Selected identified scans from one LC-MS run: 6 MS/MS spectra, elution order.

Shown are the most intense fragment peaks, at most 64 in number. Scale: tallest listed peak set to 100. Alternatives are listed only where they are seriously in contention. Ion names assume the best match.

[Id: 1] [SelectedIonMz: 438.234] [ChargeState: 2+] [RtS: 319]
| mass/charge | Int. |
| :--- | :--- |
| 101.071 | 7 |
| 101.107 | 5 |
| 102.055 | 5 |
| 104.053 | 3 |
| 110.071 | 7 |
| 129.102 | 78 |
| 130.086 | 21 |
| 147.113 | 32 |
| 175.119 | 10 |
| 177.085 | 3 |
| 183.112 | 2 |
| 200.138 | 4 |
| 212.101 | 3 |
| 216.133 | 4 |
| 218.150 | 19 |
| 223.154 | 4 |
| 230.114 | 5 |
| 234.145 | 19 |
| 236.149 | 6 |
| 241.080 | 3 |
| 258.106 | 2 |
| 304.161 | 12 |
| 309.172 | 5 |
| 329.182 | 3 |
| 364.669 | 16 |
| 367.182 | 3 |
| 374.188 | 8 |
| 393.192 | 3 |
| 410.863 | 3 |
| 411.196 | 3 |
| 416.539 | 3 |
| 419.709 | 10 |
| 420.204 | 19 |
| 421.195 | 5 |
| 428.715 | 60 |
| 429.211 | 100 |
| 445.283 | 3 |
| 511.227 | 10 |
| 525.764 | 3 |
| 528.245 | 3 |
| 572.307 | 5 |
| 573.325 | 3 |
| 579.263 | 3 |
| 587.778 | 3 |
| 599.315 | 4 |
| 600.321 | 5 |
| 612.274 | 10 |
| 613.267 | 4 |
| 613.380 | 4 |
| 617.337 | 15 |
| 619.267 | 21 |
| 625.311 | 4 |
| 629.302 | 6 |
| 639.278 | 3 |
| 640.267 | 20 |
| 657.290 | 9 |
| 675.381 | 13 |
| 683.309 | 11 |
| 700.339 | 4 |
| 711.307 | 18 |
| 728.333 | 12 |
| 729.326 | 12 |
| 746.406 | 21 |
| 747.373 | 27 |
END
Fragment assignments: [(101.107, "a1"), (102.055, "Imm-E"), (175.119, "y1"), (304.161, "y2"), (374.188, "y6++"), (572.307, "b5"), (619.267, "y5"), (747.373, "y6")]
Best match: KKAEDER
Confidence in the match: fairly high
Species: Akkermansia muciniphila

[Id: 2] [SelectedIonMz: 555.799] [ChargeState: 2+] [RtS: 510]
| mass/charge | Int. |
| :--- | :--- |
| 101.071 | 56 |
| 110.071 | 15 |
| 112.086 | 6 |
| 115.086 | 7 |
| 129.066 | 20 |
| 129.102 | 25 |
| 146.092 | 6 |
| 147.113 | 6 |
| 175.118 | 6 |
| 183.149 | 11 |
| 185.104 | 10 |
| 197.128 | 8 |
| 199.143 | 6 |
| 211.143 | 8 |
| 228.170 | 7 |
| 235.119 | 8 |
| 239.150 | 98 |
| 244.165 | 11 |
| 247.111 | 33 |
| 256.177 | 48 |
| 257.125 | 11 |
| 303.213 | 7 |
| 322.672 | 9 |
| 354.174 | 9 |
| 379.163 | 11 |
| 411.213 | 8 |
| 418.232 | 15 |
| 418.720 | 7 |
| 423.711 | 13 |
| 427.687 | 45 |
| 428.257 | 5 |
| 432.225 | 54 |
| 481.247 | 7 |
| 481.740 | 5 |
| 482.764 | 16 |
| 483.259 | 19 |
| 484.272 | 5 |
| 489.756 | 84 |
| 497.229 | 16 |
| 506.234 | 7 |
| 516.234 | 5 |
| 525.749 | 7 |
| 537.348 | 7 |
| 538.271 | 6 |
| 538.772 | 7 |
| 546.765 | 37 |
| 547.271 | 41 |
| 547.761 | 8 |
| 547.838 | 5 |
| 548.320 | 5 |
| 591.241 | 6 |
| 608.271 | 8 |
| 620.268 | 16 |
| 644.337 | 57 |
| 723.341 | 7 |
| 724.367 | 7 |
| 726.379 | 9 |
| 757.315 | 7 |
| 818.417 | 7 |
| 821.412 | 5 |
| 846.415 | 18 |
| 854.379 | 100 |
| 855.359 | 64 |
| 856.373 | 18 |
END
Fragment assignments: [(101.071, "a2"), (112.086, "Imm-R-NH3"), (129.066, "b2"), (129.102, "y1-H2O"), (147.113, "y1"), (257.125, "b3"), (303.213, "y2"), (322.672, "y5++"), (354.174, "b4"), (482.764, "y8-H2O++"), (483.259, "y8-NH3++"), (644.337, "y5")]
Best match: GAQPLPEDRK
Confidence in the match: high
Species: Akkermansia muciniphila

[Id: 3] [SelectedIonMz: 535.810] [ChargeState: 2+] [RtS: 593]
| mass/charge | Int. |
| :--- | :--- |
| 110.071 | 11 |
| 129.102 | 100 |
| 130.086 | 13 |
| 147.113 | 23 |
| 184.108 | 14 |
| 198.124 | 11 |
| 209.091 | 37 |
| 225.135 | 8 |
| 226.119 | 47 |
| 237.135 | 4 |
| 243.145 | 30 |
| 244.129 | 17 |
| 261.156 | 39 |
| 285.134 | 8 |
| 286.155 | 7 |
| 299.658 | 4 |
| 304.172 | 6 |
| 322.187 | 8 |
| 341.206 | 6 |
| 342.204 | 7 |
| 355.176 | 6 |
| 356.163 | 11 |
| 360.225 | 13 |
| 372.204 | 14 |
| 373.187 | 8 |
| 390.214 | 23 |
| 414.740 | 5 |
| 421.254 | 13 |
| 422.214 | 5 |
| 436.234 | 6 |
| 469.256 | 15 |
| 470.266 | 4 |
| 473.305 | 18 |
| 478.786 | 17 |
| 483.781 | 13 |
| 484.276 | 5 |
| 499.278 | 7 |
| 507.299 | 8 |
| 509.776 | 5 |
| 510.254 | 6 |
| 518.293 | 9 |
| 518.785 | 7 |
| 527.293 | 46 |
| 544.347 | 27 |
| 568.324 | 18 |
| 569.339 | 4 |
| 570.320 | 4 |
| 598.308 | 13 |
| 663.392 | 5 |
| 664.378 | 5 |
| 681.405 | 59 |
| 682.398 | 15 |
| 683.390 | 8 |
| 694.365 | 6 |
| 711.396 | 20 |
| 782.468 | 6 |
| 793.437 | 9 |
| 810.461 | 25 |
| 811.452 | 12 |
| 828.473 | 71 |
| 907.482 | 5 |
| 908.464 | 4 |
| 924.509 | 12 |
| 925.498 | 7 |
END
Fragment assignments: [(110.071, "Imm-H"), (129.102, "y1-H2O"), (130.086, "y1-NH3"), (147.113, "y1"), (225.135, "b2-H2O"), (226.119, "b2-NH3"), (243.145, "b2"), (244.129, "y2-NH3"), (261.156, "y2"), (285.134, "int. FH"), (299.658, "b5++"), (322.187, "int. HAL"), (341.206, "y6++"), (360.225, "y3"), (372.204, "b3-H2O"), (373.187, "b3-NH3"), (390.214, "b3"), (414.740, "y7++"), (421.254, "int. HALV"), (469.256, "int. FHAL"), (473.305, "y4"), (478.786, "y8++"), (527.293, "prec-NH3++"), (544.347, "y5"), (598.308, "b5"), (664.378, "y6-NH3"), (681.405, "y6"), (694.365, "b6-NH3"), (711.396, "b6"), (782.468, "a7"), (793.437, "b7-NH3"), (810.461, "b7"), (811.452, "y7-NH3"), (828.473, "y7"), (907.482, "b8-NH3"), (924.509, "b8")]
Best match: NKFHALVNK
Confidence in the match: high
Species: Akkermansia muciniphila

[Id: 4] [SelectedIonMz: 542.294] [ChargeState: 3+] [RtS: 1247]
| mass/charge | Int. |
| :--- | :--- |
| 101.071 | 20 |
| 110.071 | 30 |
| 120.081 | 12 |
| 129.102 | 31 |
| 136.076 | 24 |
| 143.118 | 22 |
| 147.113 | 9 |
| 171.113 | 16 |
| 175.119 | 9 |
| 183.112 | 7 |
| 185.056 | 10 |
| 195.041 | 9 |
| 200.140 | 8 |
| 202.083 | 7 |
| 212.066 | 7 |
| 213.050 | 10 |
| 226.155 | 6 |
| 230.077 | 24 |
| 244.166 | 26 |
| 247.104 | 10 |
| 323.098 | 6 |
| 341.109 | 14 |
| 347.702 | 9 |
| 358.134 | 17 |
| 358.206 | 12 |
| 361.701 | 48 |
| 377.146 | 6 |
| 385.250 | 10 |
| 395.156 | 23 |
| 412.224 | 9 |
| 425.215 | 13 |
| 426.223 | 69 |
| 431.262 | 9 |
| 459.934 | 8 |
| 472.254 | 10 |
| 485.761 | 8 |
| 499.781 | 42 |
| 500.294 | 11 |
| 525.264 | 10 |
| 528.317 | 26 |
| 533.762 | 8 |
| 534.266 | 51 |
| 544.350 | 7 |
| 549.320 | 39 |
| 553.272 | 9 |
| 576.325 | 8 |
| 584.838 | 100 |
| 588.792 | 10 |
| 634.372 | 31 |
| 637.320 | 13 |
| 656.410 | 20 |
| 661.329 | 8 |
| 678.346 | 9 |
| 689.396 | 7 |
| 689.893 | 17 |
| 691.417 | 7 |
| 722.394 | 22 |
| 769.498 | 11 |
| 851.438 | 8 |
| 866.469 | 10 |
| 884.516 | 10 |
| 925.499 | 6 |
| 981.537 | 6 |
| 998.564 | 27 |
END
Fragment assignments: [(101.071, "Imm-Q"), (129.102, "y1-H2O"), (143.118, "int. VA-CO"), (147.113, "y1"), (171.113, "int. VA"), (200.140, "int. KA"), (202.083, "a2"), (212.066, "b2-H2O"), (213.050, "b2-NH3"), (226.155, "y2-H2O"), (230.077, "b2"), (244.166, "y2"), (341.109, "b3-NH3"), (358.134, "b3"), (358.206, "y3"), (385.250, "y7++"), (499.781, "y9++"), (528.317, "y5"), (549.320, "y10++"), (576.325, "y11-NH3++"), (584.838, "y11++"), (634.372, "y12++"), (656.410, "y6"), (689.396, "y13-H2O++"), (689.893, "y13-NH3++"), (769.498, "y7"), (884.516, "y8"), (981.537, "y9-NH3"), (998.564, "y9")]
Best match: DNQVAVNDLKAVNPK
Confidence in the match: high
Species: Akkermansia muciniphila

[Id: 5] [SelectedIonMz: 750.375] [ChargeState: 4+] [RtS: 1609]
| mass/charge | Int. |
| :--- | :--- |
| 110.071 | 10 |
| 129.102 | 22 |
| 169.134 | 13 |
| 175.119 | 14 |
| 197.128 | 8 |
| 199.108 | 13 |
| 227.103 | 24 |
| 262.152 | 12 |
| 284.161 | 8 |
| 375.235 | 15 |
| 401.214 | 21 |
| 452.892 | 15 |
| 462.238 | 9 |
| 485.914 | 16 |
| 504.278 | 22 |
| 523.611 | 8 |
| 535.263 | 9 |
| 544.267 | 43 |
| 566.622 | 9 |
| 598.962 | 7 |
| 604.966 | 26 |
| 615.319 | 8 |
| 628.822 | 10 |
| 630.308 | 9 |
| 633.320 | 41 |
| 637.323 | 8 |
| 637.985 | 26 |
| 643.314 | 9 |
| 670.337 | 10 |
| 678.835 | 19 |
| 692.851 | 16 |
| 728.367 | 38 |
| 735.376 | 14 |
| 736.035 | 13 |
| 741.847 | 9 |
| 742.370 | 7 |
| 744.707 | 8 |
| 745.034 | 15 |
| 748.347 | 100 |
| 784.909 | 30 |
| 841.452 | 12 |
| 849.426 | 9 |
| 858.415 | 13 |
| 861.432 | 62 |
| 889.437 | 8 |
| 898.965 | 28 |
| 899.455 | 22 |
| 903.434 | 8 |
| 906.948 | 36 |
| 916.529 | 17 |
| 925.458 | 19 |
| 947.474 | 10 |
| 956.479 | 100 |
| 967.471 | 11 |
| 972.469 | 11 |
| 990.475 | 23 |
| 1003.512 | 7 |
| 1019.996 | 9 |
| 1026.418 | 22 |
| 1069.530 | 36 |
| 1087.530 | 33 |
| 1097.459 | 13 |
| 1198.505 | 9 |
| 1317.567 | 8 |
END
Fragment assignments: [(110.071, "Imm-H"), (169.134, "a2"), (175.119, "y1"), (197.128, "b2"), (199.108, "int. PE-CO"), (227.103, "int. PE"), (262.152, "y2"), (284.161, "b3"), (375.235, "y3"), (462.238, "b13+++"), (485.914, "b14+++"), (504.278, "y4"), (523.611, "b15+++"), (535.263, "y9-H2O++"), (544.267, "y9++"), (628.822, "b12++"), (633.320, "y5"), (637.985, "b18+++"), (670.337, "b19+++"), (692.851, "b13++"), (728.367, "b14++"), (748.347, "y6"), (784.909, "b15++"), (841.452, "b16++"), (861.432, "y7"), (898.965, "b17++"), (947.474, "b18-H2O++"), (956.479, "b18++"), (972.469, "y8-H2O"), (990.475, "y8"), (1069.530, "b20++"), (1087.530, "y9")]
Best match: VPSGMHARPSVHQALLDDPELDEEISR
Confidence in the match: high
Species: Akkermansia muciniphila

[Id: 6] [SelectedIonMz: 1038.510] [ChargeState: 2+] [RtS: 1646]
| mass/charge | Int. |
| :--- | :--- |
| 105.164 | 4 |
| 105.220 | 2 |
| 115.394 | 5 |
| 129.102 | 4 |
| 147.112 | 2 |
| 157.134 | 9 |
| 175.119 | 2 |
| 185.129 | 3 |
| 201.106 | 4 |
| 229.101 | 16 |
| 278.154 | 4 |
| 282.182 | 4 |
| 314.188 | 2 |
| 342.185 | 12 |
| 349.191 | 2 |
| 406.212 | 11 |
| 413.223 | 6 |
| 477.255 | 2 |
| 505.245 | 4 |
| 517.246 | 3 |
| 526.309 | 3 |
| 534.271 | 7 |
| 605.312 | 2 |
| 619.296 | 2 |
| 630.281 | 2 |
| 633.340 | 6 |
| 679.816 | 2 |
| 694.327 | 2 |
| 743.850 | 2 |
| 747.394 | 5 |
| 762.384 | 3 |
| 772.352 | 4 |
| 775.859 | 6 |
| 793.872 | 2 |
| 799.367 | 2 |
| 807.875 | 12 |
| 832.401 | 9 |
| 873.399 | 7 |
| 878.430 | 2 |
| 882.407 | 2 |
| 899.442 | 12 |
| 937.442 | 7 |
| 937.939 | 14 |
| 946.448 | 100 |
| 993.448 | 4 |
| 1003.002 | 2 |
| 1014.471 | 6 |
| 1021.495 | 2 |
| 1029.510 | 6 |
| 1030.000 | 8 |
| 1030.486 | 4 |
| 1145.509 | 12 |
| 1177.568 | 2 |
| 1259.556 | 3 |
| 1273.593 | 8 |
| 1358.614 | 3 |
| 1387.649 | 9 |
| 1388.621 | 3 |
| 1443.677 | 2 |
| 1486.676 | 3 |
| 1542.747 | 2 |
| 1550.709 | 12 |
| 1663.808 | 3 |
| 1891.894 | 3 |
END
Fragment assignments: [(129.102, "y1-H2O"), (147.112, "y1"), (157.134, "a2"), (185.129, "b2"), (201.106, "int. PM-CO"), (229.101, "int. PM"), (278.154, "y2"), (282.182, "b3"), (342.185, "int. IPM"), (349.191, "y3"), (406.212, "y4"), (413.223, "b4"), (505.245, "int. PMIY"), (517.246, "y5-NH3"), (526.309, "b5"), (534.271, "y5"), (619.296, "int. PMIYN"), (633.340, "y6"), (694.327, "y12++"), (762.384, "y7"), (775.859, "y13++"), (832.401, "y14++"), (882.407, "y8-NH3"), (899.442, "y8"), (937.442, "y16-H2O++"), (937.939, "y16-NH3++"), (946.448, "y16++"), (1014.471, "y9"), (1029.510, "prec-H2O++"), (1030.000, "prec-NH3++"), (1145.509, "y10"), (1177.568, "b10"), (1273.593, "y11"), (1387.649, "y12"), (1443.677, "b12"), (1542.747, "b13"), (1550.709, "y13"), (1663.808, "y14"), (1891.894, "y16")]
Best match: AIPMIYNKMDHEVQGAMK
Confidence in the match: high
Species: Akkermansia muciniphila

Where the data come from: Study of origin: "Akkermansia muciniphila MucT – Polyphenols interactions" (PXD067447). Organism: Akkermansia muciniphila ATCC BAA-835. Experimental condition: strain: MucT (ATCC BAA-835); material: cells; medium: basal medium; treatment: vehicle control; time: 21 h. The proteins underwent trypsin digestion. Instrument: Orbitrap Exploris 480; fragmentation: HCD.